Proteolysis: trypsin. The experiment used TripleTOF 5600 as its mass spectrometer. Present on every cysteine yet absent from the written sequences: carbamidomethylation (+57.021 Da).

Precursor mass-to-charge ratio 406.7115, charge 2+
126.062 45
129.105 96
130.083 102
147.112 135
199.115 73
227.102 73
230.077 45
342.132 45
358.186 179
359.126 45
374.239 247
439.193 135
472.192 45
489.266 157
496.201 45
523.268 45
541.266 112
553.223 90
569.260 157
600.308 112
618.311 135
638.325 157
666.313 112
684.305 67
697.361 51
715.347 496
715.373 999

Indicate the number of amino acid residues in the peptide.
Its length is 8 residues.

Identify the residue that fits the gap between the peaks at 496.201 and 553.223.
For a gap of 57.022, the match is glycine (G), with residue mass 57.021.

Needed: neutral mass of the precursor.
811.408 Da; that is (m/z − 1.00728) times 2.

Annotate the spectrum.
147.112 → y1 +K
374.239 → y4 +GGI
489.266 → y5 +D
618.311 → y6 +E
715.373 → y7 +P
358.186 → y7++
496.201 → b5
553.223 → b6 +G
666.313 → b7 +I
600.308 → y6-H2O
697.361 → y7-H2O
227.102 → PE internal
230.077 → DGG internal
342.132 → PED internal
569.260 → PEDGGI internal

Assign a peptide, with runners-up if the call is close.
PPEDGGIK, confident

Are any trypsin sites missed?
Zero.